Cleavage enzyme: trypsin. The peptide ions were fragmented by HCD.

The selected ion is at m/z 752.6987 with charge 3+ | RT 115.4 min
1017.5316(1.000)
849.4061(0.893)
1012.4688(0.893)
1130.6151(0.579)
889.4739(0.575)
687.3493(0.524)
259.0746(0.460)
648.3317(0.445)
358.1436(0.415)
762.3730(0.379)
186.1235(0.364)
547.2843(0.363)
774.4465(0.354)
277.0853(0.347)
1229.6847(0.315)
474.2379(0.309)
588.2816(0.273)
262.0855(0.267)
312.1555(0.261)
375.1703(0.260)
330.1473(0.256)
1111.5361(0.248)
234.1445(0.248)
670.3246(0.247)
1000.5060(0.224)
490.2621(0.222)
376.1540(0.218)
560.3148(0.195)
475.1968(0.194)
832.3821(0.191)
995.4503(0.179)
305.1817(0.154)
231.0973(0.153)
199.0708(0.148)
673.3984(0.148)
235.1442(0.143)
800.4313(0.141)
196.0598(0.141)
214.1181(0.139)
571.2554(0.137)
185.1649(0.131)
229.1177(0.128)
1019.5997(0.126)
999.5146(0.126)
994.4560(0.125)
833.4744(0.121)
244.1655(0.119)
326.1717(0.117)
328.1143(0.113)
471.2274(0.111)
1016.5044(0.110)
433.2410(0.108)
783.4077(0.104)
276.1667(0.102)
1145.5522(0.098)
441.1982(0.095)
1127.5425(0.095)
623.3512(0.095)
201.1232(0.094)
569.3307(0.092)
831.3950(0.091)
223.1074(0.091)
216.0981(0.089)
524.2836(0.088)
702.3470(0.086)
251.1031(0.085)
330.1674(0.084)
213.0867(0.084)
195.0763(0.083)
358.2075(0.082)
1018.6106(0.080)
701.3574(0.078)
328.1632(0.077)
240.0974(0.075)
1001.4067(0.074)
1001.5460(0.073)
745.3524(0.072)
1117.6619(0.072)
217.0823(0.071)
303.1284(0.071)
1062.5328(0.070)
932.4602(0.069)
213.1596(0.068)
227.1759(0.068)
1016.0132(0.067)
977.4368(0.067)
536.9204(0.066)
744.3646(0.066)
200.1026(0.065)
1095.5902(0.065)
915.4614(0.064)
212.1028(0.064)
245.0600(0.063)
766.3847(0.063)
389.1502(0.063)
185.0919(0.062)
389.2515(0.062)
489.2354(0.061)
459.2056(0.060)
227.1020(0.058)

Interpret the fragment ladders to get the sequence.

Neutral mass 2255.074 Da (precursor m/z 752.6987, 3+).

In the y series, reading runs from the C-terminus and begins at water plus a proton (19.018):
y2 234.1445: +215.1267 = tentatively K + S, order unknown
y3 305.1817: +71.0372 = A
y4 433.2410: +128.0593 = Q
y5 490.2621: +57.0211 = G
y6 547.2843: +57.0222 = G
y7 648.3317: +101.0474 = T
y8 762.3730: +114.0413 = N
y9 849.4061: +87.0331 = S
y10 1012.4688: +163.0627 = Y
y11 1111.5361: +99.0673 = V
MH+ - last y ion: 1144.55 = a stretch that the mass alone does not identify

With a proton (1.007) as the starting point, the b ladder from the N-terminus reads:
b2 214.1181: +213.1108 = tentatively G + R, or N + V, order unknown
b3 328.1632: +114.0451 = N
b4 475.1968: +147.0336 = M(+15.99)
b5 588.2816: +113.0848 = L/I
b6 687.3493: +99.0677 = V
b7 800.4313: +113.0820 = L/I
b8 915.4614: +115.0301 = D
b9 1016.5044: +101.0430 = T
b10 1145.5522: +129.0478 = E

These singly charged ions give only part of the sequence: (213.1108 Da)NM(ox)LVLDTEVYSNTGGQA(215.1267 Da). L = Leu or Ile.

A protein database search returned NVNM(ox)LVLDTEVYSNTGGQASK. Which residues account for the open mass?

The gap of 213.1108 is NV, calculated 213.111.
The gap of 215.1267 is SK, calculated 215.127.
The peptide's calculated mass is 2255.074 Da.

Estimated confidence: 0.99
Interpreted peaks:
y9	849.4061
y10	1012.4688
b6	687.3493
y7	648.3317
y8	762.3730
a2	186.1235
y6	547.2843
int(VNM(ox)L)	474.2379
b5	588.2816
int(NM(ox))	262.0855
int(LDT-H2O)	312.1555
int(NM(ox)L)	375.1703
y11	1111.5361
y2	234.1445
b6-NH3	670.3246
y5	490.2621
b4	475.1968
y9-NH3	832.3821
y10-NH3	995.4503
y3	305.1817
int(TE)	231.0973
int(DT-H2O)	199.0708
b7	800.4313
b2	214.1181
b5-NH3	571.2554
int(LV-CO)	185.1649
int(LD)	229.1177
y10-H2O	994.4560
b9	1016.5044
y4	433.2410
b7-NH3	783.4077
b10	1145.5522
b10-H2O	1127.5425
b6-CH4SO	623.3512
int(LD-CO)	201.1232
y9-H2O	831.3950
int(YS-CO)	223.1074
int(NT)	216.0981
b5-CH4SO	524.2836
int(YS)	251.1031
int(LDT)	330.1674
int(TE-H2O)	213.0867
b3	328.1632
y8-NH3	745.3524
int(DT)	217.0823
int(SNT)	303.1284
int(LV)	213.1596
y8-H2O	744.3646
int(QA)	200.1026
b8	915.4614
int(LDTE)	459.2056
Probable co-eluting peptide: EM(ox)VIQDTLGNITR, 2+, precursor 753.39. Ions: y2 276.1667, b2 277.0853, b3 376.1540, y3 389.2515, b4 489.2354, y5 560.3148, y6 673.3984, y7 774.4465, y8 889.4739, y9 1017.5316, y10 1130.6151, y11 1229.6847